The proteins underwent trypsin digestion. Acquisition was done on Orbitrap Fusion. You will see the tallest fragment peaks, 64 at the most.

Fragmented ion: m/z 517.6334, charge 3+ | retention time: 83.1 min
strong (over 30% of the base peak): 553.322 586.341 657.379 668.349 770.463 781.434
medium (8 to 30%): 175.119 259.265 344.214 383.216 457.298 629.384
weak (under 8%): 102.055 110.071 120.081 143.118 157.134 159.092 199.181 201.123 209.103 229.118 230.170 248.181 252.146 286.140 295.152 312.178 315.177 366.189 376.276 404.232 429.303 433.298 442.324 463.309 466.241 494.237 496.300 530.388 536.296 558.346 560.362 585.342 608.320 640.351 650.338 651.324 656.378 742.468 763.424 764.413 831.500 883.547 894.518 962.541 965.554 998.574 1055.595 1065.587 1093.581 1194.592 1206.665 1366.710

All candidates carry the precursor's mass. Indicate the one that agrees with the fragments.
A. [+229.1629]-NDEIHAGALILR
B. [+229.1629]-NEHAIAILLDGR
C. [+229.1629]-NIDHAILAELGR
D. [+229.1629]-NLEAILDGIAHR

D: [+229.1629]-NLEAILDGIAHR. Matched b and y ion counts: 2 for A, 2 for B, 4 for C and 17 for D.

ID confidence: almost certain
Peak assignments: imm. E 102.055, imm. H 110.071, y1 175.119, internal-LD-CO 201.123, internal-AH 209.103, internal-LD 229.118, whole tag 230.170, internal-LDG 286.140, y2-NH3 295.152, y2 312.178, b1 344.214, y3-NH3 366.189, y3 383.216, a2 429.303, b2 457.298, y4 496.300, y5-NH3 536.296, y5 553.322, a3 558.346, b3 586.341, a4 629.384, b4-NH3 640.351, y6-H2O 650.338, y6-NH3 651.324, b4 657.379, y6 668.349, a5 742.468, y7-H2O 763.424, y7-NH3 764.413, b5 770.463, y7 781.434, b6 883.547, y8 894.518, y9 965.554, b7 998.574, b8 1055.595